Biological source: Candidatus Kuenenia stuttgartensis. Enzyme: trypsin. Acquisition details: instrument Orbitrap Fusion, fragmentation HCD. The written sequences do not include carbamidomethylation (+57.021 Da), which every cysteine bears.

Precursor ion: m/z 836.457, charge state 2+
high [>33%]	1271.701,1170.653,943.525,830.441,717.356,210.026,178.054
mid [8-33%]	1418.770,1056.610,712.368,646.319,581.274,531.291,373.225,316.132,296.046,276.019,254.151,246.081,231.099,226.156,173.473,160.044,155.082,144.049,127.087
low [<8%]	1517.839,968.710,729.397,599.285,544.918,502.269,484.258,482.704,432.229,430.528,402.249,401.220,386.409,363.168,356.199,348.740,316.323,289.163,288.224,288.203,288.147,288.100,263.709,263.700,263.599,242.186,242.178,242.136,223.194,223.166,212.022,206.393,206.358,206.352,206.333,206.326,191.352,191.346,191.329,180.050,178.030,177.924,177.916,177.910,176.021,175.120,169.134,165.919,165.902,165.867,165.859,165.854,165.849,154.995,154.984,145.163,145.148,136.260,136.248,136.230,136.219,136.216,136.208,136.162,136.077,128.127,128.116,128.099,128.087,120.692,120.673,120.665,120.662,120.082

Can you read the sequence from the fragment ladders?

The neutral mass of the precursor (m/z 836.457, 2+) is 1670.899 Da.

y ions in order from the C-terminus, measured from water plus a proton (19.018):
y1 175.120: +156.102 = R
y2 289.163: +114.043 = N
y3 402.249: +113.086 = L/I
y4 531.291: +129.042 = E
y5 646.319: +115.028 = D
y6 717.356: +71.037 = A
y7 830.441: +113.085 = L/I
y8 943.525: +113.084 = L/I
y9 1056.610: +113.085 = L/I
y10 1170.653: +114.043 = N
y11 1271.701: +101.048 = T
y12 1418.770: +147.069 = F
y13 1517.839: +99.069 = V
Final y -> MH+: 154.07 = a gap, perhaps G + P

We read the b series from the N-terminus, starting from a proton (1.007):
b2 155.082: +154.075 = a gap, perhaps G + P
b3 254.151: +99.069 = V
b4 401.220: +147.069 = F
b5 502.269: +101.049 = T
b7 729.397: +227.128 = a gap, perhaps A + R, or L/I + N, or Q + V

The steps fix [gap 154.075]VFTNLLLADELNR, where a mass stands for residues that they leave open. L stands for leucine or isoleucine, which have the same mass.

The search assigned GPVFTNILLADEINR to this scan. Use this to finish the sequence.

GP weighs 154.074, for the gap of 154.075.
Calculated mass 1670.899 Da; observed 1670.899 Da.

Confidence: 99%
Assigned peaks: {"120.082": "imm(F)", "127.087": "a2", "155.082": "b2", "175.120": "y1", "226.156": "a3", "254.151": "b3", "289.163": "y2", "363.168": "internal FTN", "373.225": "a4", "401.220": "b4", "402.249": "y3", "484.258": "b5-H2O", "502.269": "b5", "531.291": "y4", "599.285": "b6-NH3", "646.319": "y5", "712.368": "b7-NH3", "717.356": "y6", "729.397": "b7", "830.441": "y7", "943.525": "y8", "1056.610": "y9", "1170.653": "y10", "1271.701": "y11", "1418.770": "y12", "1517.839": "y13"}